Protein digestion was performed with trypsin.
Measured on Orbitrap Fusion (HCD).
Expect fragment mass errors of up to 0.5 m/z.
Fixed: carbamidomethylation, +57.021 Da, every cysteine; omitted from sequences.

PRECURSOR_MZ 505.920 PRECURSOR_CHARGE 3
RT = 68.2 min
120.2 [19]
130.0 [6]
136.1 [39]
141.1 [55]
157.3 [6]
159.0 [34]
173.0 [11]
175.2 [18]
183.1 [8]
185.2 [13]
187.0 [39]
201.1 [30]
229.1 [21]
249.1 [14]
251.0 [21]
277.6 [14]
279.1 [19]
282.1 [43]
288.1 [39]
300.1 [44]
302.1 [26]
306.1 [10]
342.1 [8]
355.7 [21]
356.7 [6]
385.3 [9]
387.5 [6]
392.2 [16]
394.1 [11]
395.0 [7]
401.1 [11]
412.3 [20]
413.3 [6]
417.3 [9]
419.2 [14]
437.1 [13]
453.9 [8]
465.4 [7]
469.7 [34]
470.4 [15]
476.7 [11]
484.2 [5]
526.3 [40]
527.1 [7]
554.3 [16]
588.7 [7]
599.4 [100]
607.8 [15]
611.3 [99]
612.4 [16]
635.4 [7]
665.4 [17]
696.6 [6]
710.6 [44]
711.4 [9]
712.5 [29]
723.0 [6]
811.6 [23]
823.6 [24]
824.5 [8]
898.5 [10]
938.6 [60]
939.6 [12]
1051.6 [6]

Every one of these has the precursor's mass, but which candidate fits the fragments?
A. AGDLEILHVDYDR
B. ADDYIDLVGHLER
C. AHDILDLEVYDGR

Answer: B

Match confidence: almost certain, 99%
Explained peaks:
mz,ion
611.3,y(5)
938.6,y(8)
710.6,y(6)
526.3,y(9)^2
187.0,b(2)
136.1,Imm-Y
469.7,y(8)^2
159.0,a(2)
302.1,b(3)
823.6,y(7)
355.7,y(6)^2
412.3,y(7)^2
175.2,y(1)
665.4,y(11)^2
612.4,y(5) M+1
554.3,y(4)
607.8,y(10)^2
277.6,y(4)^2
939.6,y(8) M+1
417.3,y(3)
711.4,y(6) M+1
824.5,y(7) M+1
465.4,b(4)
1051.6,y(9)
723.0,y(12)^2
157.3,y(1)-H2O